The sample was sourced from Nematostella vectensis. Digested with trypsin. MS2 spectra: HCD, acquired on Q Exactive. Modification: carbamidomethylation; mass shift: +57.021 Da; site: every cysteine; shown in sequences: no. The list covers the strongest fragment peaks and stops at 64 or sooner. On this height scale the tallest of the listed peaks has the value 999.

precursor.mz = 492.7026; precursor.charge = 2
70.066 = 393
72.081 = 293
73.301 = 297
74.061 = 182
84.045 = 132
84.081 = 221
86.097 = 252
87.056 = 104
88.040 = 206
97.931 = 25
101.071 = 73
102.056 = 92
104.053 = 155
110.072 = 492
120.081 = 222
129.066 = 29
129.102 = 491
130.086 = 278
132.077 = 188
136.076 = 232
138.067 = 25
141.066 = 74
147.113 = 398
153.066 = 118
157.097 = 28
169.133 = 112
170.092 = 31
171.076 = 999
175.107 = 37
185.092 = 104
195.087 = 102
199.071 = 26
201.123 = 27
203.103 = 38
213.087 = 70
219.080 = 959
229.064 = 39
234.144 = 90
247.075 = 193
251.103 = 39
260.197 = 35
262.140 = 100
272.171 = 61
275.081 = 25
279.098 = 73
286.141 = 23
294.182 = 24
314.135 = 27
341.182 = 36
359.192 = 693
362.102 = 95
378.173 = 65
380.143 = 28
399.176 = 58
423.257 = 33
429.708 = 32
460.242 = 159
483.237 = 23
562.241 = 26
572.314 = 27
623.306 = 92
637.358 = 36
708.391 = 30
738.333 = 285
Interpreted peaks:
147.113	y1 +K
262.140	y2 +D
359.192	y3 +P
460.242	y4 +T
623.306	y5 +Y
738.333	y6 +D
247.075	b2 +DM
362.102	b3 +D
129.102	y1-H2O
130.086	y1-NH3
341.182	y3-H2O
229.064	b2-H2O
88.040	a1
219.080	a2
185.092	internal PD-CO
213.087	internal PD
251.103	internal DY-CO
279.098	internal DY
314.135	internal TPD
380.143	internal DYT
70.066	imm P
74.061	imm T
84.081	imm K-NH3
104.053	imm M
136.076	imm Y
Putative peptide: DMDYTPDK
P(correct): 99%
Monoisotopic mass: 983.3906 Da | Mass error: +0.0 ppm | Intensity explained: 56% | Backbone bonds with an ion: 6 of 7 | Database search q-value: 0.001 | Specificity: one end was not made by the enzyme | Order not fixed by the main ion series: D1-M2